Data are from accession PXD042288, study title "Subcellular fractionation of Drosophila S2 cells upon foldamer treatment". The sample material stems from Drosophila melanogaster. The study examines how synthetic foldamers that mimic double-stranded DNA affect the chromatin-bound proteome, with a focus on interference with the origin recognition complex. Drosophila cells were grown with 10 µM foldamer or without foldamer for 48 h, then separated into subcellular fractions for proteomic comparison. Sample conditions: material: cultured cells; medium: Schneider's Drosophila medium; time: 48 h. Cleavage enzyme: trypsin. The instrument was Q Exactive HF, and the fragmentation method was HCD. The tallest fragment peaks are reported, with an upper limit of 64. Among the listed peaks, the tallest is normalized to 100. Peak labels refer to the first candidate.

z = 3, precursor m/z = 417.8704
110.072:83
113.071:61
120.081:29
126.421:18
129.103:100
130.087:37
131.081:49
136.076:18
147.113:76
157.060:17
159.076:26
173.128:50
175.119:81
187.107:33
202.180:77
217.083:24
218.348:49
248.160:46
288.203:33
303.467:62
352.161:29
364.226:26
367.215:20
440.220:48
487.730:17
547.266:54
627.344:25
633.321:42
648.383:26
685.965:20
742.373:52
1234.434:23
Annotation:
| m/z | ion |
|---|---|
| 147.11 | y1 +K |
| 248.16 | y2 +T |
| 627.34 | y5 +IEH |
| 742.37 | y6 +D |
| 440.22 | y7^2+ +H |
| 547.27 | y9^2+ +DV |
| 159.08 | b2 +GT |
| 129.10 | y1-H2O |
| 130.09 | y1-NH3 |
| 131.08 | a2 |
| 352.16 | internal-DVH |
| 110.07 | imm. H |
Putative IDs:
1. GTDVHDIEHTK (confidence 0.99)
Molecular formula: C52H82N16O20
Precursor error: +0.2 ppm
Explained intensity: 46%
Backbone bonds with an ion: 6 of 10
Organism: Drosophila melanogaster
Observed mass: 1250.589 Da